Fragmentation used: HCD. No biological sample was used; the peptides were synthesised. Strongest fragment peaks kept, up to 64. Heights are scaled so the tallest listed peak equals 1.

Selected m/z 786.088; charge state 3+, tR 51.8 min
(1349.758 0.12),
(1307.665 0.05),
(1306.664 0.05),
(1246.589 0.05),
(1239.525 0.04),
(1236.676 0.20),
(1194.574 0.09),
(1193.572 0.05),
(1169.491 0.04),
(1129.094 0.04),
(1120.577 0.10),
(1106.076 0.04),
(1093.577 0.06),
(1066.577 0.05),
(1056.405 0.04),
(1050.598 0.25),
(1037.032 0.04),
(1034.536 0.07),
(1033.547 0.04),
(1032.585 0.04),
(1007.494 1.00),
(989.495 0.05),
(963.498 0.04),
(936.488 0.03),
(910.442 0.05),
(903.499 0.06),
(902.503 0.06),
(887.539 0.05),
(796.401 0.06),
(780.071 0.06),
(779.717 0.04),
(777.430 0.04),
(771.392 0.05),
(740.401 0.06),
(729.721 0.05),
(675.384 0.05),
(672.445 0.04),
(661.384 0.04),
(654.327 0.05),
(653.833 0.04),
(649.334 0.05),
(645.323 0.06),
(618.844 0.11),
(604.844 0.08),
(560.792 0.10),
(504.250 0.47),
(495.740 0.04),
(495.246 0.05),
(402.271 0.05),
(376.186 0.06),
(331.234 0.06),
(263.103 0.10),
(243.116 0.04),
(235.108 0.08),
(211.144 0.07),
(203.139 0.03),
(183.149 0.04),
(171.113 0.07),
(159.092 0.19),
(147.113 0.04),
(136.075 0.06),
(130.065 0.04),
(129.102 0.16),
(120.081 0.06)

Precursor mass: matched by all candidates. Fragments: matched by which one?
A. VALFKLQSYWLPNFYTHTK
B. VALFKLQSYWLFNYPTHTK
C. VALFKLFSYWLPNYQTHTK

The answer is A.

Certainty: 99%
Identified fragments: y1 147.113, y5 649.334, y6 796.401, y7 910.442, y8 1007.494, y8^2+ 504.250, y9 1120.577, y9^2+ 560.792, y10 1306.664, y10^2+ 653.833, y15^2+ 963.498, y16^2+ 1037.032, y17^2+ 1093.577, y18^2+ 1129.094, b2 171.113, b6 672.445, b8 887.539, b9 1050.598, b10 1236.676, b10^2+ 618.844, b11 1349.758, b11^2+ 675.384, y1-H2O 129.102, y8-H2O^2+ 495.246, y8-NH3^2+ 495.740, y10-NH3^2+ 645.323, b9-H2O 1032.585, LP-CO internal 183.149, LP internal 211.144, immonium F 120.081, immonium Y 136.075, immonium W 159.092, y10 isotope 1307.665